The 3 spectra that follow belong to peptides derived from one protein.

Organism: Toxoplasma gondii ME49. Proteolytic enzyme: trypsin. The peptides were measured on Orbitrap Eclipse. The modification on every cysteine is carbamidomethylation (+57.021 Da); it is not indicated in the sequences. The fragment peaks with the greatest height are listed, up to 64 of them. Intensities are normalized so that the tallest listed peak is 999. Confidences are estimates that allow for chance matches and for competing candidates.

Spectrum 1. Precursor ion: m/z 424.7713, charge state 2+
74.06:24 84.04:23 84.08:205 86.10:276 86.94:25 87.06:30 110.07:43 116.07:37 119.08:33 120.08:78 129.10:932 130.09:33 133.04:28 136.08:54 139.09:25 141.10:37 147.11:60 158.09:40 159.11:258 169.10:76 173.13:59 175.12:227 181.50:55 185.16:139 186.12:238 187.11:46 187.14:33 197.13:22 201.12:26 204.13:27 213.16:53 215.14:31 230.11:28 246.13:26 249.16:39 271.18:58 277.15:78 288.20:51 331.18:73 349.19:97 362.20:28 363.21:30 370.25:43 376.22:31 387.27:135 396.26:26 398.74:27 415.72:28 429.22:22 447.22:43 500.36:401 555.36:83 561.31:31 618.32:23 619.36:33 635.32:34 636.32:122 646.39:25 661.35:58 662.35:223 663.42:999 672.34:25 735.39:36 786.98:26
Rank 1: GKYIVLR [very high]
Interpreted peaks: 84.08 = K-NH3 immonium | 86.10 = L/I immonium | 136.08 = Y immonium | 158.09 = y1-NH3 | 169.10 = b2-NH3 | 175.12 = y1 | 185.16 = int. IV-CO | 186.12 = b2 | 213.16 = int. IV | 249.16 = int. YI-CO | 271.18 = y2-NH3 | 277.15 = int. YI | 288.20 = y2 | 331.18 = b3-H2O | 349.19 = b3 | 370.25 = y3-NH3 | 376.22 = int. YIV | 387.27 = y3 | 396.26 = y6²⁺ | 500.36 = y4 | 646.39 = y5-NH3 | 663.42 = y5

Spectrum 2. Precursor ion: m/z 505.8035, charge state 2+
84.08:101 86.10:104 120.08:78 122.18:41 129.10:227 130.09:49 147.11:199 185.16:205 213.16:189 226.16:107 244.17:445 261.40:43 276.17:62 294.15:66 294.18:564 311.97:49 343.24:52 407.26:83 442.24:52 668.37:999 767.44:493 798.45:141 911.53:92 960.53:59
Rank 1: VLSRPDVPK [very high]
Interpreted peaks: 84.08 = K-NH3 immonium | 86.10 = L/I immonium | 129.10 = y1-H2O | 130.09 = y1-NH3 | 147.11 = y1 | 185.16 = a2 | 213.16 = b2 | 226.16 = y2-H2O | 244.17 = y2 | 343.24 = y3 | 668.37 = b6 | 767.44 = b7 | 798.45 = y7 | 911.53 = y8

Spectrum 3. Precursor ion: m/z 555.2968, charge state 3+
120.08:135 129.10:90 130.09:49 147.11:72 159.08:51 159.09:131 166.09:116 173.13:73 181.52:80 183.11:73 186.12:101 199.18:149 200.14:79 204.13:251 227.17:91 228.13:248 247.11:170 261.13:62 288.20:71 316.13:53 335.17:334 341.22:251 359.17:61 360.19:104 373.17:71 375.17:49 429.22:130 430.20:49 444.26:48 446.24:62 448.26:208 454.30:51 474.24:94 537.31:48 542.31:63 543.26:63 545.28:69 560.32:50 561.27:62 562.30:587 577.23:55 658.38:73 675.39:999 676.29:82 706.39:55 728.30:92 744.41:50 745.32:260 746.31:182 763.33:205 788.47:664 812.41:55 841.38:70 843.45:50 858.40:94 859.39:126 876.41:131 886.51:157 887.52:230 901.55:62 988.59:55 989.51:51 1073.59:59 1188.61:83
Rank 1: VM[Oxidation]LNSDSLLLNLMGK [very high]
Interpreted peaks: 129.10 = y1-H2O | 130.09 = y1-NH3 | 147.11 = y1 | 183.11 = b2-CH4SO | 186.12 = y2-H2O | 199.18 = int. LL-CO | 200.14 = int. LN-CO | 204.13 = y2 | 227.17 = int. LL | 228.13 = int. LN | 247.11 = b2 | 261.13 = int. M[Oxidation]L | 335.17 = y3 | 341.22 = int. LLN | 359.17 = int. NLM | 360.19 = b3 | 375.17 = int. M[Oxidation]LN | 446.24 = a4 | 448.26 = y4 | 454.30 = int. LLLN | 474.24 = b4 | 543.26 = b5-H2O | 545.28 = y5-NH3 | 561.27 = b5 | 562.30 = y5 | 675.39 = y6 | 676.29 = b6 | 745.32 = b7-H2O | 746.31 = b7-NH3 | 763.33 = b7 | 788.47 = y7 | 858.40 = b8-H2O | 859.39 = b8-NH3 | 876.41 = b8 | 901.55 = y8 | 988.59 = y9

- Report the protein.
  Prohibitin (TGME49_233100, A0A125YWW4).

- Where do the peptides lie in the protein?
  VLSRPDVPK (100-108), GKYIVLR (202-208), VMLNSDSLLLNLMGK (263-277).

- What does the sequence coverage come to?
  31 of 290 residues (11%).